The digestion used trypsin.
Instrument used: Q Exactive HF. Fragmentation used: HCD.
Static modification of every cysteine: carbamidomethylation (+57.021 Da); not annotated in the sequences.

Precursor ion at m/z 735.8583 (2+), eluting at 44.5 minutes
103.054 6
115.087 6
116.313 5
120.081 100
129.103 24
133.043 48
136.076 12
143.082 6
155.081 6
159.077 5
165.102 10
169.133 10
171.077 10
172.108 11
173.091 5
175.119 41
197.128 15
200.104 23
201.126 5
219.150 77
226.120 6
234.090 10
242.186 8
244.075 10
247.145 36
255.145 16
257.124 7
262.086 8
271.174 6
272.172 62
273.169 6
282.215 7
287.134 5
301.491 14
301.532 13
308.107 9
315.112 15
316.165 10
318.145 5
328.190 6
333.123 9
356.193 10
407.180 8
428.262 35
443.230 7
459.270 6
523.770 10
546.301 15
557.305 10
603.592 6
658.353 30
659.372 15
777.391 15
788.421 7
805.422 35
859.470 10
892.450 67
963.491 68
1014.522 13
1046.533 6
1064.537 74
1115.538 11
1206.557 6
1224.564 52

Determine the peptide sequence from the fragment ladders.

Precursor neutral mass is 1469.702 Da (m/z 735.8583, charge state 2+).

y series from the C-terminal end, starting value H2O + H+ (19.018):
y1 175.119: +156.101 = R
y2 272.172: +97.053 = P
y ion 428.262: +156.090 = perhaps R, or G + V (order unknown)
y ion 557.305: +129.043 = E
y ion 658.353: +101.048 = T
y ion 805.422: +147.069 = F
y ion 892.450: +87.028 = S
y ion 963.491: +71.041 = A
y ion 1064.537: +101.046 = T
y ion 1224.564: +160.027 = C(+57.02)
Taking the last y ion from MH+ leaves 246.15 = perhaps F + V (order unknown)

b series, read from the N-terminus, starting from a proton (1.007):
b2 247.145: +246.138 = perhaps F + V (order unknown)
b3 407.180: +160.035 = C(+57.02)

That gives [gap 246.138]CTASFTE[gap 156.090]PR; these steps do not settle the rest.

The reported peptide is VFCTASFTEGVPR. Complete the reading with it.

VF accounts for the 246.138 gap (calc. 246.137).
GV accounts for the 156.090 gap (calc. 156.090).
Whole peptide: calculated 1469.697 Da, measured 1469.702.

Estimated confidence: secure
Fragment annotation: 175.119 y1 +R, 272.172 y2 +P, 428.262 y4 +GV, 557.305 y5 +E, 658.353 y6 +T, 805.422 y7 +F, 892.450 y8 +S, 963.491 y9 +A, 1064.537 y10 +T, 1224.564 y11 +C, 247.145 b2 +VF, 407.180 b3 +C, 255.145 y2-NH3, 1046.533 y10-H2O, 523.770 y10-H2O 2+, 1206.557 y11-H2O, 219.150 a2, 155.081 int. TA-H2O, 159.077 int. AS, 169.133 int. VP-CO, 173.091 int. TA, 197.128 int. VP, 234.090 int. CT-CO, 244.075 int. CT-H2O, 262.086 int. CT, 308.107 int. FC, 315.112 int. CTA-H2O, 333.123 int. CTA, 120.081 imm(F), 133.043 imm(C(cam))